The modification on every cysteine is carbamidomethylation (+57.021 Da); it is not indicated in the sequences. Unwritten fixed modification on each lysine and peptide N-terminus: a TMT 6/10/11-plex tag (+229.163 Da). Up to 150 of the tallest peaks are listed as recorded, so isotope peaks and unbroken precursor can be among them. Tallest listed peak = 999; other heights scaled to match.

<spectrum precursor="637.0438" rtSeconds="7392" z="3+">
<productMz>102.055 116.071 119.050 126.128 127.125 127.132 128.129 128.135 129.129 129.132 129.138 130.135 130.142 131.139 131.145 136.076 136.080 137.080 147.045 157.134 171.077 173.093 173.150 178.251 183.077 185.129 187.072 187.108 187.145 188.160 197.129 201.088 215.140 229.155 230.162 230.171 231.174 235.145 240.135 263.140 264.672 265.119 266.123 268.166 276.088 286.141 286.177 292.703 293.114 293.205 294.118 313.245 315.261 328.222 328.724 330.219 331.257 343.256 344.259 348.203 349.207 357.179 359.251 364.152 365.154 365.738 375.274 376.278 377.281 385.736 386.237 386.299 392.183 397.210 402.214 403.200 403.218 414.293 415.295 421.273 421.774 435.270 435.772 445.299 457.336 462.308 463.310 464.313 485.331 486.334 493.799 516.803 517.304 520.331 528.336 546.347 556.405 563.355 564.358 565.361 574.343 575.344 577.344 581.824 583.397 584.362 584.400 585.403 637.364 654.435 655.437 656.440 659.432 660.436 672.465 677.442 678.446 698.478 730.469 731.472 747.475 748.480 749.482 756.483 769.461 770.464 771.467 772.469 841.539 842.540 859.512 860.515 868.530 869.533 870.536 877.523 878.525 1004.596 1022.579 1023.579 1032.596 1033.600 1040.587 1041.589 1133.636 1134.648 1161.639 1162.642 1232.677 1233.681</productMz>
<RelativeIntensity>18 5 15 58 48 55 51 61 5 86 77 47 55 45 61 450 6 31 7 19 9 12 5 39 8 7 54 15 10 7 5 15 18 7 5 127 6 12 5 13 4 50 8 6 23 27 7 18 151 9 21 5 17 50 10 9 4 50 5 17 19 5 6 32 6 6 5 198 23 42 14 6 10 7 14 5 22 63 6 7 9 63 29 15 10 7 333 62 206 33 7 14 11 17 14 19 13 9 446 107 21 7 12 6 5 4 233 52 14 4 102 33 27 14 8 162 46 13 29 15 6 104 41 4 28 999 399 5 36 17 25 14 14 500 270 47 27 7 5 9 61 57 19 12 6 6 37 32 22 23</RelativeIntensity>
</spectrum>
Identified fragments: 376.278 [y1], 463.310 [y2], 564.358 [y3], 677.442 [y4], 748.480 [y5], 877.523 [y6], 1040.587 [y7], 343.256 [b1], 414.293 [b2], 485.331 [b3], 584.400 [b4], 655.437 [b5], 770.464 [b6], 869.533 [b7], 1032.596 [b8], 1161.639 [b9], 1232.677 [b10], 359.251 [y1-NH3], 445.299 [y2-H2O], 546.347 [y3-H2O], 659.432 [y4-H2O], 330.219 [y4-H2O++], 730.469 [y5-H2O], 365.738 [y5-H2O++], 859.512 [y6-H2O], 1022.579 [y7-H2O], 315.261 [a1], 386.299 [a2], 457.336 [a3], 556.405 [a4], 841.539 [a7], 1004.596 [a8], 157.134 [int(AL-CO)], 173.093 [int(EA-CO)], 183.077 [int(EA-H2O)], 185.129 [int(AL)], 187.072 [int(AD)], 187.145 [int(LT-CO)], 197.129 [int(LT-H2O)], 201.088 [int(EA)], 215.140 [int(LT)], 235.145 [int(VY-CO)], 263.140 [int(VY)], 265.119 [int(YE-CO)], 268.166 [int(ALT-H2O)], 286.141 [int(VAD)], 286.177 [int(ALT)], 293.114 [int(YE)], 357.179 [int(AVAD)], 364.152 [int(YEA)], 392.183 [int(VYE)], 102.055 [Imm-E], 136.076 [Imm-Y], 230.171 [cleaved tag], 126.128 [reporter ion], 127.125 [reporter ion], 127.132 [reporter ion], 128.129 [reporter ion], 128.135 [reporter ion], 129.129 [reporter ion], 129.132 [reporter ion], 129.138 [reporter ion], 130.135 [reporter ion], 130.142 [reporter ion], 131.139 [reporter ion], 131.145 [reporter ion], 137.080 [Imm-Y 13C], 231.174 [cleaved tag 13C], 266.123 [int(YE-CO) 13C], 294.118 [int(YE) 13C], 344.259 [b1 13C], 365.154 [int(YEA) 13C], 377.281 [y1 13C], 415.295 [b2 13C], 464.313 [y2 13C], 486.334 [b3 13C], 565.361 [y3 13C], 585.403 [b4 13C], 656.440 [b5 13C], 660.436 [y4-H2O 13C], 678.446 [y4 13C], 731.472 [y5-H2O 13C], 749.482 [y5 13C], 771.467 [b6 13C], 772.469 [b6 13C2], 842.540 [a7 13C], 860.515 [y6-H2O 13C], 870.536 [b7 13C], 878.525 [y6 13C], 1033.600 [b8 13C], 1041.589 [y7 13C], 1162.642 [b9 13C], 1233.681 [b10 13C]
Best match: LAAVADVYEALTSK (confidence 99%)
Modified residues: only the fixed ones
Explained intensity: 90%
Backbone bonds with an ion: 13 of 13
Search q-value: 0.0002
Protein's organism: Desulfitobacterium hafniense

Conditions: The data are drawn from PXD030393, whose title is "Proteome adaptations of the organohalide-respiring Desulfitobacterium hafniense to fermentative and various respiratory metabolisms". The sample was prepared from Desulfitobacterium hafniense DCB-2. Recorded for this sample: strain: DCB-2; material: cells; extract: OFF-Gel peptide fraction; fraction: 02. The peptides result from digestion with trypsin. Instrument = Orbitrap Fusion Lumos; fragmentation = HCD.